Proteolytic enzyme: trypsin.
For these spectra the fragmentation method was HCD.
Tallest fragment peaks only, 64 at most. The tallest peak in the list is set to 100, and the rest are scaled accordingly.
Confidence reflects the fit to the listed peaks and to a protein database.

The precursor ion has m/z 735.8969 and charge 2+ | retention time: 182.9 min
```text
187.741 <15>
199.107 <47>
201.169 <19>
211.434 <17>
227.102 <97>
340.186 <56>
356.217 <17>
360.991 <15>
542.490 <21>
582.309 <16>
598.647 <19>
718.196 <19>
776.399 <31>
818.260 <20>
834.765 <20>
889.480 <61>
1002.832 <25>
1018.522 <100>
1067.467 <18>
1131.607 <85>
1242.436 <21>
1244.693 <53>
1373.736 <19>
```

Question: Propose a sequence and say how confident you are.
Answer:
#1 PELLELVEMELR, probability 99%

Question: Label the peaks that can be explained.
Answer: 199.107 [a2], 227.102 [b2], 340.186 [b3], 356.217 [int(ELL)], 582.309 [b5], 776.399 [y6], 889.480 [y7], 1018.522 [y8], 1131.607 [y9], 1244.693 [y10], 1373.736 [y11]

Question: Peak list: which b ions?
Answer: b2, b3 and b5.

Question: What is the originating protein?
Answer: Elongation factor Tu (tuf, Q8KAH0), residues 143 to 154.

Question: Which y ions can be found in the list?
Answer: y6, y7, y8, y9, y10 and y11.